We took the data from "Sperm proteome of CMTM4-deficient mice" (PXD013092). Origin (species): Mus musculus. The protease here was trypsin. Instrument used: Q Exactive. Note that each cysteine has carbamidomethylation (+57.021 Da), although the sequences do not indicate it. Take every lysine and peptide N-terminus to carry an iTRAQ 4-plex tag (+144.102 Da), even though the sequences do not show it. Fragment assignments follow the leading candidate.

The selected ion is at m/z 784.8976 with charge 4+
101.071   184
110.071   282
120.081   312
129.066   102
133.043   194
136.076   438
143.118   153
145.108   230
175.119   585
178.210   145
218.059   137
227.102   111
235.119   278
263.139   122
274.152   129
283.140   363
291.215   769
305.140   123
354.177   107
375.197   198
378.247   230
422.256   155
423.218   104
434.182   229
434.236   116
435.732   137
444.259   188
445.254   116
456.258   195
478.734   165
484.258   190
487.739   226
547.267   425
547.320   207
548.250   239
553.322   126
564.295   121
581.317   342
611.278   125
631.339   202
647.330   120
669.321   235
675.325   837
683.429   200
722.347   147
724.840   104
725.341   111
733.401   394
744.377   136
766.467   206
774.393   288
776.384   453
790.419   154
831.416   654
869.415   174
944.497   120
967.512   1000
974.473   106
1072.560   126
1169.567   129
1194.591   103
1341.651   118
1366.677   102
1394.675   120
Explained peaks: 175.119 [y1], 434.236 [y4], 547.320 [y5], 733.401 [y6], 435.732 [y7++], 967.512 [y8], 484.258 [y8++], 1169.567 [y10], 1341.651 [y12], 305.140 [b1], 434.182 [b2], 547.267 [b3], 675.325 [b4], 774.393 [b5], 831.416 [b6], 944.497 [b7], 1072.560 [b8], 647.330 [a4], 283.140 [int(QPG)], 354.177 [int(PGQA)], 611.278 [int(PGQAEQ)], 101.071 [Q immonium], 110.071 [H immonium], 133.043 [C(cam) immonium], 145.108 [tag ion]
Rank 1: CELQVGLQPGQAEQLTASDPHWLTTGR (99%)
Mods: only the fixed ones; Calculated monoisotopic mass: 3135.5529 Da; Precursor error: +2.7 ppm; Intensity explained: 49%; Backbone bonds with an ion: 16 of 26; Protein: Damage-control phosphatase ARMT1 (Armt1, A6H630); Organism: Mus musculus; Order not fixed by the main ion series: P9-L15, T16-A17, S18-D19, T24-G26